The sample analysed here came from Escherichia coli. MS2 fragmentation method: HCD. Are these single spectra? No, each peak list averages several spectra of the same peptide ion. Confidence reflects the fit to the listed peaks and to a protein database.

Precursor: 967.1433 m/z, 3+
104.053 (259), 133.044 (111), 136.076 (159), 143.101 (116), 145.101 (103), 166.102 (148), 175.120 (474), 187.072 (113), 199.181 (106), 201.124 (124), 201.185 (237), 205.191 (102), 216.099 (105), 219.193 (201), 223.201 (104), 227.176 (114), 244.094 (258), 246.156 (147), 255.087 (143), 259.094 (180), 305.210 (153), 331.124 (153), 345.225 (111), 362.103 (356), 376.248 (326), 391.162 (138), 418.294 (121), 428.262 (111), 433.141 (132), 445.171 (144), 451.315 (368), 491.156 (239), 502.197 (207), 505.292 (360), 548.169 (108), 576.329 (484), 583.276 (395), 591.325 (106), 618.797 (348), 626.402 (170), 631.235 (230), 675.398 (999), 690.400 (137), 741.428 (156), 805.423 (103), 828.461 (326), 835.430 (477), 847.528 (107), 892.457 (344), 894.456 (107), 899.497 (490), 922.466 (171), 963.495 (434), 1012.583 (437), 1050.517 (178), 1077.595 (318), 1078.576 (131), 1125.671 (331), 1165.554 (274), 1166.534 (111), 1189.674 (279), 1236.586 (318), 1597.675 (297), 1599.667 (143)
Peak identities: 175.120 is y1 +R; 246.156 is y2 +A; 345.225 is y3 +V; 591.325 is y5 +VM[+15.9949]; 690.400 is y6 +V; 805.423 is y7 +D; 892.457 is y8 +S; 963.495 is y9 +A; 1189.674 is y11 +IL; 376.248 is b1 +[+304.2054]-A; 505.292 is b2 +E; 576.329 is b3 +A; 675.398 is b4 +V; 835.430 is b5 +C[+57.0215]; 922.466 is b6 +S; 1050.517 is b7 +Q; 1165.554 is b8 +D; 1236.586 is b9 +A; 1597.675 is b12 +MDD; 428.262 is y4-CH4SO; 626.402 is y6-CH4SO; 741.428 is y7-CH4SO; 828.461 is y8-CH4SO; 899.497 is y9-CH4SO; 1012.583 is y10-CH4SO; 1125.671 is y11-CH4SO; 894.456 is a6; 187.072 is int(DA); 199.181 is int(II-CO); 216.099 is int(SQ); 227.176 is int(II); 244.094 is int(QD); 331.124 is int(SQD); 362.103 is int(MDD); 433.141 is int(DAMD); 491.156 is int(C[+57.0215]SQD); 104.053 is M immonium; 133.044 is C(cam) immonium; 305.210 is whole tag
Potential peptides:
* [+304.2054]-AEAVC[+57.0215]SQDAMDDIILASDVVM[+15.9949]VAR: firm
Bonds covered: 19 of 23 | Protein: Pyruvate kinase II (pykA, P21599) | Organism: Escherichia coli | Order not fixed by the main ion series: M10-D12, V20-M21